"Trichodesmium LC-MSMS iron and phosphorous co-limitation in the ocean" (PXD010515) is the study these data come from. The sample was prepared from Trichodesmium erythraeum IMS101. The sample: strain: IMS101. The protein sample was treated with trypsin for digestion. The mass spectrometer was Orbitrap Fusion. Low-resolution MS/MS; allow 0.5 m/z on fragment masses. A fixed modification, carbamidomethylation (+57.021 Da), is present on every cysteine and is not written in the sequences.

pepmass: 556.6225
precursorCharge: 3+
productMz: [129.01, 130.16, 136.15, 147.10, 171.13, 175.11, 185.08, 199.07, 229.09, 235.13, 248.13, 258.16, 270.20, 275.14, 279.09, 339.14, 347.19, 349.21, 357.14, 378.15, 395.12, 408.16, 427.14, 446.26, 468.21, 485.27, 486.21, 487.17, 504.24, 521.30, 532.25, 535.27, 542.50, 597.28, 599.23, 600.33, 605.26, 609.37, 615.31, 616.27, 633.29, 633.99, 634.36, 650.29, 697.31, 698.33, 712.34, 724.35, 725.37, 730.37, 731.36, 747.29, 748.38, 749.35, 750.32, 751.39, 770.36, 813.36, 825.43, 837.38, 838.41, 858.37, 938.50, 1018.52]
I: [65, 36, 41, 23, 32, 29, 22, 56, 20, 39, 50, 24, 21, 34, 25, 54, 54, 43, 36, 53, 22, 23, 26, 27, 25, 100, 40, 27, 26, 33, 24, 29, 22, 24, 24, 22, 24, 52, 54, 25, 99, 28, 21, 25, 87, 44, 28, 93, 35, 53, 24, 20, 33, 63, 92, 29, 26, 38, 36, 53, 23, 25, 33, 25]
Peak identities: imm. Y (136.15); y1+ (147.10); a2+ (171.13); b2+ (199.07); y2+ (248.13); b3+ (270.20); b4-H2O+ (339.14); y3+ (347.19); b4+ (357.14); y4+ (446.26); b5+ (504.24); b10-H2O++ (521.30); a6+ (605.26); y5+ (609.37); b6+ (633.29); b7-H2O+ (712.34); y6+ (724.35); y6+ 13C (725.37); b7+ (730.37); b7+ 13C (731.36); y7+ (837.38); y7+ 13C (838.41); y8+ (938.50); y9-NH3+ (1018.52)
Call: TPASFEPTIDYVVTK - 0.98
Formula: C77H118N16O25; Calculated mass: 1666.8454 Da; Mass error: +0.2 ppm; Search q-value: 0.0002; Source protein: Carbamoyl phosphate synthase large chain (carB, Q110M4); Precursor neutral mass: 1666.846 Da; Stretches of unproven order: T1-P2